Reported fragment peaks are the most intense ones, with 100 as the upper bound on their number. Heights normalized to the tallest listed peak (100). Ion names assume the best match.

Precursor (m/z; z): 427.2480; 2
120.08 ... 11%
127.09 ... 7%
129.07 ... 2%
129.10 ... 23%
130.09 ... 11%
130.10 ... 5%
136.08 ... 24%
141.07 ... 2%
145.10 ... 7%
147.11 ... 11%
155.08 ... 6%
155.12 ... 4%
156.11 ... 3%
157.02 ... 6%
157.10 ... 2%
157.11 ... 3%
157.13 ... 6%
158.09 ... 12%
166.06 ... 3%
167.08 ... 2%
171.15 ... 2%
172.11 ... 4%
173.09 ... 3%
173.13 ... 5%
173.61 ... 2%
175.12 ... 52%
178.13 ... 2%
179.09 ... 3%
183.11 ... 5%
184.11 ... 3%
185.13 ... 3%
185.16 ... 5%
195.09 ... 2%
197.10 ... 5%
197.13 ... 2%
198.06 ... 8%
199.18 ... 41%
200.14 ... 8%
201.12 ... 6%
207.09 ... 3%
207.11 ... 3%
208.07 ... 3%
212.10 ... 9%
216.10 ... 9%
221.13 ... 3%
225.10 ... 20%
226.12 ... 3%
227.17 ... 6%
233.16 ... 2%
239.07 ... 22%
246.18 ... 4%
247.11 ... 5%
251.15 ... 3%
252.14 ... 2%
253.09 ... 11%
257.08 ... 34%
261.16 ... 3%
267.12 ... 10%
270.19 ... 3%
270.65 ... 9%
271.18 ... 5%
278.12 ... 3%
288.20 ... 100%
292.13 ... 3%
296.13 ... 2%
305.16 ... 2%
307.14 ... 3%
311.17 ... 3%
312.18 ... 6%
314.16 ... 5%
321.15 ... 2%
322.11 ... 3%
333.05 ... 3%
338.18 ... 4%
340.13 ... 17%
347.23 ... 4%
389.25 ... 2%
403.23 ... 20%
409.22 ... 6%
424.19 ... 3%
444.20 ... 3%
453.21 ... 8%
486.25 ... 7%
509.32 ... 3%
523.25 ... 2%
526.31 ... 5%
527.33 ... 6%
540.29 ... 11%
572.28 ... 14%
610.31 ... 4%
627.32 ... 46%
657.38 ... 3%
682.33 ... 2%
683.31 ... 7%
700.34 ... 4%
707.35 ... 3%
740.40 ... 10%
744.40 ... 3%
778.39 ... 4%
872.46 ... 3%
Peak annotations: 288.20 y2 | 175.12 y1 | 627.32 y5 | 199.18 a2 | 403.23 y3 | 340.13 SHD internal | 158.09 y1-NH3 | 540.29 y4 | 740.40 y6 | 270.65 y4++ | 453.21 LSHD internal | 227.17 b2 | 271.18 y2-NH3 | 314.16 y5++ | 338.18 LSH internal | 322.11 SHD-H2O internal | 157.11 y1-H2O | 270.19 y2-H2O | 305.16 y5-H2O++
Likeliest peptide: LLSHDLR
Confidence in the match: 99%
Modifications: none | Chemical formula: C37H64N12O11 | Share of listed intensity explained: 43% | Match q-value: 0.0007 | Protein match: Glutathione-S transferase (PMI1780, B4EZE8) | Position in protein: 86-92 | Organism: Proteus mirabilis | Residues whose order the peaks leave open: none

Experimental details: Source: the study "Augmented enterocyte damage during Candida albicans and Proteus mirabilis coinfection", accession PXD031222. The study covers Candida albicans and Proteus mirabilis HI4320. Experimental condition: strain: HI4320; medium: KBM cell culture medium; treatment: none (unconditioned medium); time: 5 h. Peptides were generated by digestion with trypsin. Instrument = Q Exactive HF.